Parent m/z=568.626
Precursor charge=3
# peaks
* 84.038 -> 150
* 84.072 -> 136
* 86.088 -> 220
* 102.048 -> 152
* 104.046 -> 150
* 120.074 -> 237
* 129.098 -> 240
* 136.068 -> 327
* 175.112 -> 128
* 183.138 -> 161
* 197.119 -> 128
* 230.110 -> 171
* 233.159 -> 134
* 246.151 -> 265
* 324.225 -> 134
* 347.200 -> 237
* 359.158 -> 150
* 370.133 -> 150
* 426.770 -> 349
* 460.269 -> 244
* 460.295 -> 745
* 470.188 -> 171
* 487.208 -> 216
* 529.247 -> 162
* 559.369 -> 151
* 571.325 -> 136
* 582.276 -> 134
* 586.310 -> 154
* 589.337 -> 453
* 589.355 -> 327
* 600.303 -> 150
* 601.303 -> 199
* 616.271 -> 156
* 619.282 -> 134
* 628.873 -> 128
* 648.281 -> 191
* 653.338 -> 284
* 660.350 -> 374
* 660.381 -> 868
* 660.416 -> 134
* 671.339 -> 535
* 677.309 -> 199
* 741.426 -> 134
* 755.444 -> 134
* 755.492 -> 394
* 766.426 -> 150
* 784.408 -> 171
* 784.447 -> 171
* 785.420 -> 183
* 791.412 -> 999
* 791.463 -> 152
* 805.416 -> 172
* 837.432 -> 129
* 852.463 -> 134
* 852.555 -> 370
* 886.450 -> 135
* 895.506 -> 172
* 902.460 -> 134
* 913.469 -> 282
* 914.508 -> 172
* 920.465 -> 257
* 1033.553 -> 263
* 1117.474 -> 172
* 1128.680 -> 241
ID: TQEQLALEMAELTAR [99%]
Mods: none
Intensity explained: 43%
Bonds covered: 11 of 14
Measured neutral mass: 1702.856 Da
Order not fixed by the main ion series: T1-Q2, T13-R15
Labelled peaks: 230.110 b2 | 347.200 y3 | 359.158 b3 | 460.295 y4 | 470.188 b4-NH3 | 487.208 b4 | 571.325 y5-H2O | 589.337 y5 | 600.303 b5 | 653.338 b6-H2O | 660.381 y6 | 671.339 b6 | 766.426 b7-H2O | 784.408 b7 | 791.412 y7 | 902.460 y8-H2O | 913.469 b8 | 920.465 y8 | 1033.553 y9

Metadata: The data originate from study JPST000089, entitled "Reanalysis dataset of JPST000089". Sample organism: Homo sapiens. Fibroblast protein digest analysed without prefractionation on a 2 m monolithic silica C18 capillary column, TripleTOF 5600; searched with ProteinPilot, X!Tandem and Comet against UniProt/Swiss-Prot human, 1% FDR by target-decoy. Conditions of this sample: strain: TIG-120; material: dermal fibroblast cells. Protease for the digest: trypsin. Instrument for these spectra: TripleTOF 5600.